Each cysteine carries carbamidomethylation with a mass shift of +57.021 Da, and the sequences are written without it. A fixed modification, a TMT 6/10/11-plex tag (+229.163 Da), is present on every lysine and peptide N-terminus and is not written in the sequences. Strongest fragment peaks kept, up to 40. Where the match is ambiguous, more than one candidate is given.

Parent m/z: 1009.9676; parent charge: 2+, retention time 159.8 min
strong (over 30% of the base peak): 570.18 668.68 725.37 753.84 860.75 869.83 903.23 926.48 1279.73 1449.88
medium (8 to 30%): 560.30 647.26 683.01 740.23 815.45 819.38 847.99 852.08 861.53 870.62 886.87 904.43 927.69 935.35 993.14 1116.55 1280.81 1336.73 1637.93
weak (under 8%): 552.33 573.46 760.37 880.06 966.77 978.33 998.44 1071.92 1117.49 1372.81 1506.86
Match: LGCSPASDVYGLGMTMM (confidence 99%)
Mods: only the fixed ones | Formula: C82[13C]4H140N19[15N]O27S4 | Theoretical neutral mass: 2017.9184 Da | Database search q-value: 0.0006 | Protein's organism: Paratrimastix pyriformis | Neutral mass: 2017.921 Da | Specificity: one end was not made by the enzyme
Marked peaks: y5-H2O at 552.33, b3 at 560.30, y5 at 570.18, b4 at 647.26, y6 at 683.01, y7 at 740.23, b6 at 815.45, y8 at 903.23, y8 iso1 at 904.43, b9 at 1116.55, b10 at 1279.73, b10 iso1 at 1280.81, b11 at 1336.73, y13 at 1372.81, b12 at 1449.88, b13 at 1506.86, b14 at 1637.93

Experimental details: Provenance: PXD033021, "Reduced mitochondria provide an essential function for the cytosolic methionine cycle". Sample: Paratrimastix pyriformis. Sample details: material: cells; tmt channels: differential centrifugation subcellular fractions (LOPIT). Protease used: trypsin. Acquired on Orbitrap Fusion with CID. Fragment tolerance: 0.5 m/z.